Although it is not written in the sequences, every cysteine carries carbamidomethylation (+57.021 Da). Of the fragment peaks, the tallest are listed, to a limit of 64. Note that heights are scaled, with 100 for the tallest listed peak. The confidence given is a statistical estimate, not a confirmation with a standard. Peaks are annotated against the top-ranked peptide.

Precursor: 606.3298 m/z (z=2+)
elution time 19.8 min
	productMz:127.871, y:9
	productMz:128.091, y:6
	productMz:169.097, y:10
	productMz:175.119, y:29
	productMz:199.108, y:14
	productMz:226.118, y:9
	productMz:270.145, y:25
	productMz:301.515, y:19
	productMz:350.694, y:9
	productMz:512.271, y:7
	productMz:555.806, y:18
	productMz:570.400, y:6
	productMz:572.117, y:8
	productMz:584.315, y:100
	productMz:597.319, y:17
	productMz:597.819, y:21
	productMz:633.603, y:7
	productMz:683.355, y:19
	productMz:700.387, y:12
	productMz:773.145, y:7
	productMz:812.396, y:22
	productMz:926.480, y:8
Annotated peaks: 175.119 -> y1 | 700.387 -> y6 | 350.694 -> y6^2 | 555.806 -> y10^2 | 199.108 -> b2 | 270.145 -> b3 | 512.271 -> b5 | 683.355 -> y6-NH3 | 812.396 -> y7-NH3 | 597.319 -> parent-H2O^2 | 597.819 -> parent-NH3^2 | 169.097 -> int PA | 226.118 -> int PQ
Ranking:
1. TPALEGSPQRR [99%]
Mods: none; Formula: C50H86N18O17; Precursor error: +2.7 ppm; Explained intensity: 55%; Protein match: Small ribosomal subunit protein uS12 (rpsL, A0ABY6ICX0); Residues: 21-31; Taxon: Streptomyces peucetius; Observed mass: 1210.645 Da; Stretches of unproven order: L4-E5, G6-R10

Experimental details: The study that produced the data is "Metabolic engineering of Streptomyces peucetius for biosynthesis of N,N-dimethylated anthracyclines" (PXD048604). The sample comes from Streptomyces peucetius subsp. caesius. Cleaved with trypsin. MS2 spectra: HCD, acquired on Q Exactive HF.